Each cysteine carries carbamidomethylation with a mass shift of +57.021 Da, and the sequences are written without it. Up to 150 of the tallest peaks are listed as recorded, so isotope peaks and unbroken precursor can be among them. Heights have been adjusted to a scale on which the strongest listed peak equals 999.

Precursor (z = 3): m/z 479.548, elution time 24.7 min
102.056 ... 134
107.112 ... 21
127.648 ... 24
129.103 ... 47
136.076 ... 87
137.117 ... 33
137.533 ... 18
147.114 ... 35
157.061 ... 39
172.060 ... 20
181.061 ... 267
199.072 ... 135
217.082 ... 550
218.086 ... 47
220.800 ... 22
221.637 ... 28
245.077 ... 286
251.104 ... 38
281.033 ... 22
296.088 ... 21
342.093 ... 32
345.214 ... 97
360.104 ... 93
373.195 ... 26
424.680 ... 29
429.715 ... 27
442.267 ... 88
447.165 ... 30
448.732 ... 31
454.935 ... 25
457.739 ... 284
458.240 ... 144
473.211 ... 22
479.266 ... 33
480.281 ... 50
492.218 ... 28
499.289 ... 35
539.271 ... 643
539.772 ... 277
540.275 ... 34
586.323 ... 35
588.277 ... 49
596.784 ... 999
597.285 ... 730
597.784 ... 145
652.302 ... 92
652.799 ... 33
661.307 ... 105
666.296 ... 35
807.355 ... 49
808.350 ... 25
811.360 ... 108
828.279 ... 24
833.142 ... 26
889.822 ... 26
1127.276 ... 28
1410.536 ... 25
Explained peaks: y1 147.114; y3 345.214; y4 442.267; y4(2+) 221.637; y5 499.289; y6 586.323; y9(2+) 457.739; y10(2+) 539.271; y11(2+) 596.784; y12(2+) 661.307; b2 245.077; b3 360.104; y1-18 129.103; y9-18(2+) 448.732; y11-17(2+) 588.277; y12-18(2+) 652.302; b3-18 342.093; a2 217.082; internal-DYGR 492.218; imm E 102.056; imm Y 136.076; a2 M+1 218.086; y9(2+) M+1 458.240; y10(2+) M+1 539.772; y10(2+) M+2 540.275; y11(2+) M+1 597.285; y11(2+) M+2 597.784; y12-18(2+) M+1 652.799
Putative IDs:
#1 DEDYGRDSGPPTK, almost certain, 99%
Modifications: none
Formula: C59H89N17O25
Calculated mass: 1435.6216 Da
Source protein: Nuclear ubiquitous casein and cyclin-dependent kinase substrate 1 (NUCKS1, Q9H1E3)
Species: Homo sapiens

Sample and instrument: The material is from Homo sapiens. Sample details: strain: U2OS; material: cells; time: 2 h; extract: TiO2 phosphopeptide enrichment; method: SILAC; Q Exactive; fraction: TiO2 round 2, SCX fraction 02. Dissociation method: HCD.